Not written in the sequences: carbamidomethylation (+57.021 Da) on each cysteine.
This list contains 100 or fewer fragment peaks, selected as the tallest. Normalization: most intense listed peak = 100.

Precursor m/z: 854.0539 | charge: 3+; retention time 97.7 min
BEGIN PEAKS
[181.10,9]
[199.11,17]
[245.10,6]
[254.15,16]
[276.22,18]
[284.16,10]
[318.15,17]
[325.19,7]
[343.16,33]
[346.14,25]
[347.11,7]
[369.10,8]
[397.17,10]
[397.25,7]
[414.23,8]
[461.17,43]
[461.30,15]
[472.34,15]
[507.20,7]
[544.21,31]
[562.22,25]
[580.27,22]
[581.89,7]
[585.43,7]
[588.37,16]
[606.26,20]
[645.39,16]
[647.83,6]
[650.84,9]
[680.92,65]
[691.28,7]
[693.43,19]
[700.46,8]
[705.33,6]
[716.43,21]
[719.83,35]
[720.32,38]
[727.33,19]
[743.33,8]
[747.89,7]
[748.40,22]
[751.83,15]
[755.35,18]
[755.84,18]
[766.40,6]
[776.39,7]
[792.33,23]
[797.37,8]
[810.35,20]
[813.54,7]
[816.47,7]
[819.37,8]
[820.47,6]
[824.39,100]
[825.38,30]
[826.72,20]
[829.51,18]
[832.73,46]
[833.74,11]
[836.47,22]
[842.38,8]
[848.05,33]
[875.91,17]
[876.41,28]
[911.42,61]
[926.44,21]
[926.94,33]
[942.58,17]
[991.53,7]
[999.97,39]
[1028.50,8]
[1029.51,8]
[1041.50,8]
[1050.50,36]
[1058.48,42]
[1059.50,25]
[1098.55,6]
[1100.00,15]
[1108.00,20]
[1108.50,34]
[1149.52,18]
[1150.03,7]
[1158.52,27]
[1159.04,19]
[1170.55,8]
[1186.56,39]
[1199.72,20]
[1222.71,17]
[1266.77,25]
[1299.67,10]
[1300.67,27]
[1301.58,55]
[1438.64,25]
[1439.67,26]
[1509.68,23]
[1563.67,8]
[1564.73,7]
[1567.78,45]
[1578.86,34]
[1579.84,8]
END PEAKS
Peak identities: 245.10 is b2; 318.15 is a3; 346.14 is b3; 461.17 is b4; 544.21 is b5-H2O; 562.22 is b5; 580.27 is y6; 691.28 is b6-H2O; 719.83 is y13^2+; 727.33 is y7; 743.33 is b13-NH3^2+; 751.83 is b13^2+; 755.35 is y14^2+; 792.33 is b7-H2O; 810.35 is y15-H2O^2+; 819.37 is y15^2+; 824.39 is y8; 825.38 is b14^2+; 848.05 is precursor-H2O^3+; 875.91 is y16^2+; 876.41 is y16^2+ M+1; 911.42 is y9; 926.44 is y17^2+; 926.94 is y17^2+ M+1; 999.97 is y18^2+; 1041.50 is y19-H2O^2+; 1050.50 is y19^2+; 1058.48 is y10; 1108.00 is y20^2+; 1108.50 is y20^2+ M+1; 1149.52 is y21-H2O^2+; 1150.03 is y21-NH3^2+; 1158.52 is y21^2+; 1186.56 is y11; 1301.58 is y12; 1438.64 is y13; 1509.68 is y14
Possible identities:
#1 (ac)-AMTDTFTLQAHDQFSPFSSSSGR | 0.99
Mass error: +2.4 ppm; Share of listed intensity explained: 51%; Bonds covered: 16 of 22; Observed mass: 2559.140 Da

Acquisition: Biological source: Homo sapiens. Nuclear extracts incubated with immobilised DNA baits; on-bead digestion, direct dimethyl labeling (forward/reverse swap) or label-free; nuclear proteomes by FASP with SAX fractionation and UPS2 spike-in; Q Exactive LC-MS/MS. Conditions of this sample: method: dimethyl labeling, forward. Digestion protease: trypsin. Fragmentation was carried out by HCD.